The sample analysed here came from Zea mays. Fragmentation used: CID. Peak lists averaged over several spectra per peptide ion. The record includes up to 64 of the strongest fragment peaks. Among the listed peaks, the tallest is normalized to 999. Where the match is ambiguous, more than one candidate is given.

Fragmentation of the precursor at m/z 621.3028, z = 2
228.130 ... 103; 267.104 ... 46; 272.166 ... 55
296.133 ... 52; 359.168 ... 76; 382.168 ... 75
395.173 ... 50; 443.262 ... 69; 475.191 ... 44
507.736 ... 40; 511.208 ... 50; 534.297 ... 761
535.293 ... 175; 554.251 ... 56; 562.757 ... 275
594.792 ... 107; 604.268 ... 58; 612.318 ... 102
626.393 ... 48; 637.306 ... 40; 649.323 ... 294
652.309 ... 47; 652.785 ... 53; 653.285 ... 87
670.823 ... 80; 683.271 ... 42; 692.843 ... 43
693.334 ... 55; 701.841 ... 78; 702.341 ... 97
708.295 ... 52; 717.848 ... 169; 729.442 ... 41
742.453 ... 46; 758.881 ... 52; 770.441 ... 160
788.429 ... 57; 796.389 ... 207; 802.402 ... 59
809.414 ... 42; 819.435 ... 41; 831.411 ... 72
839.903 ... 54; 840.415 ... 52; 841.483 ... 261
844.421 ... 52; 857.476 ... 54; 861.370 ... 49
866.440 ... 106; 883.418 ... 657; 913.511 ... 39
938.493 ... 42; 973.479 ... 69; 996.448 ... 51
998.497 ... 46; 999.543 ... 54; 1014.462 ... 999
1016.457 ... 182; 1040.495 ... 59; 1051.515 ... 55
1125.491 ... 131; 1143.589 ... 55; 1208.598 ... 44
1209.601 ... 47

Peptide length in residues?
It contains 10 residues.

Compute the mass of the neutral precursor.
1240.591 Da. Working: subtract the proton mass 1.00728 from the m/z, then multiply by 2.

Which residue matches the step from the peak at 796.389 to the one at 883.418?
Observed difference: 87.029. Matching residue: serine (S). Residue mass: 87.032.

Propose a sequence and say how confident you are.
VQMSFDPVYR
Posterior probability: 99%
Alternatives: none

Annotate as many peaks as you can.
1014.462: y8 | 534.297: y4 | 883.418: y7 | 649.323: y5 | 562.757: y9-18^2 | 796.389: y6 | 535.293: y4 13C | 1125.491: y9-17 | 228.130: b2 | 359.168: b3 | 708.295: b6 | 996.448: y8-18 | 507.736: y8^2